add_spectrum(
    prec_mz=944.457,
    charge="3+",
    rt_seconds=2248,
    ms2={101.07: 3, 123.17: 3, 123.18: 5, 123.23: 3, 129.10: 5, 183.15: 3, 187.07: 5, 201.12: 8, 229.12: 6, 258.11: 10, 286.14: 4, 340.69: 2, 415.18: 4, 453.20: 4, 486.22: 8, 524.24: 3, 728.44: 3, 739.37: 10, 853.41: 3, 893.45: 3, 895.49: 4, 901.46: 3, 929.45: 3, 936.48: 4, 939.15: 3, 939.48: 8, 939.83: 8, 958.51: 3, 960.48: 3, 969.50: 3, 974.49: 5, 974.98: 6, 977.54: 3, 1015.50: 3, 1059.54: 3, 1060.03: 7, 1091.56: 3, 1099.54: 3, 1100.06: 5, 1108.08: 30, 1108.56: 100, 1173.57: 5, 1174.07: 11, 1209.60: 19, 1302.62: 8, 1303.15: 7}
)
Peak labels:
ion	m/z
y14++	853.41
y16++	974.49
y18++	1059.54
y19++	1108.08
y20++	1173.57
b2	229.12
b3	286.14
b4	415.18
b5	486.22
y19-NH3++	1099.54
b11-H2O	1108.56
a2	201.12
imm Q	101.07
y20++ iso1	1174.07
Peptide call: DLGEAMPGLEISTIAENQRMQERGW
Assignment confidence: 90%
Runners-up: -
Mods: none; Molecular formula: C119H191N35O41S2; Theoretical neutral mass: 2830.3378 Da; Explained intensity: 55%; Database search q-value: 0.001; Protein match: Pyridoxal 5'-phosphate synthase subunit PdxS (pdxS, A0A8S0XAI0); Protein's organism: Acididesulfobacillus acetoxydans

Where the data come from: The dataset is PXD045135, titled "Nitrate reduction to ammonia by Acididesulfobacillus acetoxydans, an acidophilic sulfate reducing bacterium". The sample originates from Acididesulfobacillus acetoxydans. Acididesulfobacillus acetoxydans, an acidophilic sulfate reducer, was grown with nitrate or sulfate as electron acceptor to find enzymes of dissimilatory nitrate reduction to ammonium. Comparative proteomics of four biological replicates per condition was performed. Digest: trypsin. Spectra were acquired by HCD fragmentation; the instrument was Orbitrap Exploris 480.